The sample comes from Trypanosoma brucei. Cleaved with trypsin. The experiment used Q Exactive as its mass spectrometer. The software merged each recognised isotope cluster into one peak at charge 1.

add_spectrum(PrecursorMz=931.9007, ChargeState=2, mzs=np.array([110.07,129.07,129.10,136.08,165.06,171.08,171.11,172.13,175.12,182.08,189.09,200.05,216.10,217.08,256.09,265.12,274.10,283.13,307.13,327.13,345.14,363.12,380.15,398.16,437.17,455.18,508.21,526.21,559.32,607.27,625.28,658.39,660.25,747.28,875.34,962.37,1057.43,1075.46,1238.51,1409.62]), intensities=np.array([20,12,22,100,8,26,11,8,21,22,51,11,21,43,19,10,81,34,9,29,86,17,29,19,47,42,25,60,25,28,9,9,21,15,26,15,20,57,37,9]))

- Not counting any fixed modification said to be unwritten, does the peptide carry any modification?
  Yes. Mods: deamidation on N15.

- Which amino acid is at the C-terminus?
  Tyrosine, Y.

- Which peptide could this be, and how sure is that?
  * ADDDKDSQSLYVAGN[+0.9840]TY: 98%

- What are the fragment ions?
  129.07 = int AG | 136.08 = immonium Y | 171.11 = int VA | 182.08 = y1+ | 189.09 = int N[+0.9840]T-CO | 216.10 = int SQ | 217.08 = int N[+0.9840]T | 265.12 = y2-H2O+ | 274.10 = a3+ | 283.13 = y2+ | 345.14 = int AGN[+0.9840]T | 380.15 = y3-H2O+ | 398.16 = y3+ | 437.17 = y4-H2O+ | 455.18 = y4+ | 508.21 = y5-H2O+ | 526.21 = y5+ | 607.27 = y6-H2O+ | 625.28 = y6+ | 660.25 = b6+ | 747.28 = b7+ | 875.34 = b8+ | 962.37 = b9+ | 1057.43 = b10-H2O+ | 1075.46 = b10+ | 1238.51 = b11+